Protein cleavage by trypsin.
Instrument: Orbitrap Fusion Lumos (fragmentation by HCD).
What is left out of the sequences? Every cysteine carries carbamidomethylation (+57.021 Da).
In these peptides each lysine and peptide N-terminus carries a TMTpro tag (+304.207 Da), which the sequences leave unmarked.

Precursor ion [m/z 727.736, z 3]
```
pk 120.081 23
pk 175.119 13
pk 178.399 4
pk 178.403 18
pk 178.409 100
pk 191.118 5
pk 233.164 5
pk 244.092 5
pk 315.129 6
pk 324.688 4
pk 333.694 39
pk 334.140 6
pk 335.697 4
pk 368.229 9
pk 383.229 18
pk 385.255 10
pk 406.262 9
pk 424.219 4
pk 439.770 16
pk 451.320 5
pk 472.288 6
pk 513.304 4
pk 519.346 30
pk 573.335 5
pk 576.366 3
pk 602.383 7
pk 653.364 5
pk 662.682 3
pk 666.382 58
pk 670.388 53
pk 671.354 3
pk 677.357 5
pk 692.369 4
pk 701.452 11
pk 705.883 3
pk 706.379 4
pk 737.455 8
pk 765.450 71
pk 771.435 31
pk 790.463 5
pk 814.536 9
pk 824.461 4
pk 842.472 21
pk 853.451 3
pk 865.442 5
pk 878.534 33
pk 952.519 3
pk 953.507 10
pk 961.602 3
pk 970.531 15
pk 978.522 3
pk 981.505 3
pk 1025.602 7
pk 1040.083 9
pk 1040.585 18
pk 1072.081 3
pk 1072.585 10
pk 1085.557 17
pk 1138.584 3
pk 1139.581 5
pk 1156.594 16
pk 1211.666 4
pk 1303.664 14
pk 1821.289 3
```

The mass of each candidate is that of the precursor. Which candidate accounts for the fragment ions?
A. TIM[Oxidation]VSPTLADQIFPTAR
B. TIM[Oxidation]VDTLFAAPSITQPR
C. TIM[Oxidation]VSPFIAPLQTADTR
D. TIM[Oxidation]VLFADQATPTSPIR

TIM[Oxidation]VLFADQATPTSPIR, option D.

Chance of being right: 0.99
Annotated peaks: 120.081 (F immonium); 175.119 (y1); 244.092 (internal DQ); 315.129 (internal ADQ); 334.140 (internal FAD); 335.697 (y6(2+)); 368.229 (y3-NH3); 385.255 (y3); 406.262 (b1); 472.288 (y4); 519.346 (b2); 573.335 (y5); 602.383 (b3-CH4SO); 653.364 (y6-NH3); 666.382 (b3); 670.388 (y6); 701.452 (b4-CH4SO); 737.455 (a4); 765.450 (b4); 771.435 (y7); 814.536 (b5-CH4SO); 824.461 (y8-H2O); 842.472 (y8); 878.534 (b5); 952.519 (y9-H2O); 953.507 (y9-NH3); 961.602 (b6-CH4SO); 970.531 (y9); 1025.602 (b6); 1085.557 (y10); 1138.584 (y11-H2O); 1156.594 (y11); 1211.666 (b8); 1303.664 (y12)